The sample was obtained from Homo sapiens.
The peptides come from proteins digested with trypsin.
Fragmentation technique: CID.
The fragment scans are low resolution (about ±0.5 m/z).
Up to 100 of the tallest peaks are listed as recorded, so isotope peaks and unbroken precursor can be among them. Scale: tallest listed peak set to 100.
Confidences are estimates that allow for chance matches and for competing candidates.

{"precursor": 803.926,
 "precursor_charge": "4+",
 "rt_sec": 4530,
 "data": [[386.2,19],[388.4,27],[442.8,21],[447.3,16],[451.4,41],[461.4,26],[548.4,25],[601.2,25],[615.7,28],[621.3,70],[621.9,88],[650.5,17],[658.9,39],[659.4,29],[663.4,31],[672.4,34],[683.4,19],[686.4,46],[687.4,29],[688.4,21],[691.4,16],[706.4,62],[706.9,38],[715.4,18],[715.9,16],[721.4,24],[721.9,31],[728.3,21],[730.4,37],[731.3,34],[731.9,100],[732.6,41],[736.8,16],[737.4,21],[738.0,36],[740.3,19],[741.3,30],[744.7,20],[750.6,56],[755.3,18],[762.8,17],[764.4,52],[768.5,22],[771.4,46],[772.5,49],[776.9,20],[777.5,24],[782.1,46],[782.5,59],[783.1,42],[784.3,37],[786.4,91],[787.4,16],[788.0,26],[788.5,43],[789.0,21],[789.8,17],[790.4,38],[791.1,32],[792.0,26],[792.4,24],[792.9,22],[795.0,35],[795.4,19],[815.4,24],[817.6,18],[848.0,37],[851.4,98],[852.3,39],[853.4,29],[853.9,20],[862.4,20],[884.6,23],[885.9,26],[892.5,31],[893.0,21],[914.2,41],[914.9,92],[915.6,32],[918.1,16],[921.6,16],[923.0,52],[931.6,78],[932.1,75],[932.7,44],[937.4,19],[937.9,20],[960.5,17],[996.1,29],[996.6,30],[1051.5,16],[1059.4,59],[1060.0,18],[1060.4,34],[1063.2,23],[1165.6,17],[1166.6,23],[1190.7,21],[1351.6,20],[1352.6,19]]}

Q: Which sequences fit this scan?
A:
#1 (+304.21)-GVPNVISEDTLK(+304.21)GQDSLSTDTGQSR [confident]

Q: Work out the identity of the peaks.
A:
y4 447.3
b2 461.4
y5 548.4
y6 663.4
b4 672.4
y7 764.4
b5 771.4
y21 3+ 848.0
y8 851.4
y8 13C 852.3
b6 884.6
y14 2+ 892.5
b12 2+ 931.6
y10 1051.5
y19 2+ 1165.6
y11 1166.6
y13 1351.6
y13 13C 1352.6

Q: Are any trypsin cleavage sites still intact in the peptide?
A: Uncut after K12; total 1.

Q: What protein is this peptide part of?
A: FHF complex subunit HOOK interacting protein 2A (FHIP2A, Q5W0V3), residues 184 to 208.